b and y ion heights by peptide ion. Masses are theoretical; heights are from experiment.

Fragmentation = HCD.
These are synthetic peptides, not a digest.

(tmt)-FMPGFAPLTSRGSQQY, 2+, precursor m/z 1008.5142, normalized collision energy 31
310.140, 20 [y2]
377.239, 829 [b1]
508.279, 999 [b2]
605.332, 20 [b3]
662.353, 50 [b4]
717.892, 50 [b11^2]
738.353, 10 [y6]
754.878, 40 [y14^2]
789.919, 20 [b13^2]
809.422, 110 [b5]
820.398, 30 [y15^2]
825.385, 20 [y7]
853.948, 30 [b14^2]
880.459, 180 [b6]
917.977, 60 [b15^2]
926.433, 30 [y8]
1090.596, 30 [b8]
1136.569, 130 [y10]
1191.643, 10 [b9]
1207.607, 50 [y11]
1411.696, 10 [y13]
1508.749, 100 [y14]
1639.790, 10 [y15]

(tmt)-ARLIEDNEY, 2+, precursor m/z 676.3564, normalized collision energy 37
182.081, 110 [y1]
301.207, 30 [b1]
342.242, 30 [b4^2]
406.763, 120 [b5^2]
457.308, 40 [b2]
464.277, 999 [b6^2]
521.298, 200 [b7^2]
570.393, 20 [b3]
585.819, 200 [b8^2]
683.477, 20 [b4]
812.519, 60 [b5]
927.546, 200 [b6]
1041.589, 140 [b7]
1170.632, 30 [b8]

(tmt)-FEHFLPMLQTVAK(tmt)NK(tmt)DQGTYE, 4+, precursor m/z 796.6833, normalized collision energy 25
322.174, 161 [b3^2]
395.708, 660 [b4^2]
452.250, 677 [b5^2]
500.776, 48 [b6^2]
566.297, 161 [b7^2]
622.839, 145 [b8^2]
643.340, 161 [b3]
647.354, 32 [y13^3]
686.868, 145 [b9^2]
712.278, 32 [y6]
737.392, 64 [b10^2]
761.080, 999 [y16^3]
770.922, 64 [y9^2]
790.409, 177 [b4]
798.775, 113 [y17^3]
806.441, 210 [y10^2]
824.818, 48 [b15^3]
855.975, 113 [y11^2]
863.161, 48 [b16^3]
903.493, 516 [b5]
906.499, 226 [y12^2]
958.537, 48 [b19^3]
970.528, 274 [y13^2]
1027.070, 145 [y14^2]
1092.590, 64 [y15^2]
1141.117, 741 [y16^2]
1197.659, 32 [y17^2]

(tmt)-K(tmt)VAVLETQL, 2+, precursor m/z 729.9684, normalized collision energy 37
132.102, 40 [y1]
260.160, 60 [y2]
361.208, 30 [y3]
428.805, 999 [b4^2]
485.347, 709 [b5^2]
549.868, 969 [b6^2]
587.428, 240 [b1]
600.392, 340 [b7^2]
664.421, 140 [b8^2]
686.497, 140 [b2]
757.534, 350 [b3]
856.602, 340 [b4]
969.686, 160 [b5]
1098.729, 160 [b6]
1199.776, 30 [b7]